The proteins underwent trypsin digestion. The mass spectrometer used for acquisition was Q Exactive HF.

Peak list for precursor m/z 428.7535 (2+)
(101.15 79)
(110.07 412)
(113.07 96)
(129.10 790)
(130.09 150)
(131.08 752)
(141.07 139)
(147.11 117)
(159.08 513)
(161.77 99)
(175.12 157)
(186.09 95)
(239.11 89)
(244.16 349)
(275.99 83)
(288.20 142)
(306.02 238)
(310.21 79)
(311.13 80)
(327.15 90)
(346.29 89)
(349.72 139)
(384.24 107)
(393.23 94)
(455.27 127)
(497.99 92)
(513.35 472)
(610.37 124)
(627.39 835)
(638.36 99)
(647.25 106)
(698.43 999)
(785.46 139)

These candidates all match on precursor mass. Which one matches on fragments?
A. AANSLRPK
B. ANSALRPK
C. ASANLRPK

(C)

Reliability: 99%
Fragment ions: y1-H2O at 129.10 | y1-NH3 at 130.09 | a2 at 131.08 | b2-H2O at 141.07 | y1 at 147.11 | b2 at 159.08 | internal AN at 186.09 | y2 at 244.16 | y6++ at 349.72 | internal NLR at 384.24 | y7++ at 393.23 | y4 at 513.35 | y5-NH3 at 610.37 | y5 at 627.39 | y6 at 698.43 | y7 at 785.46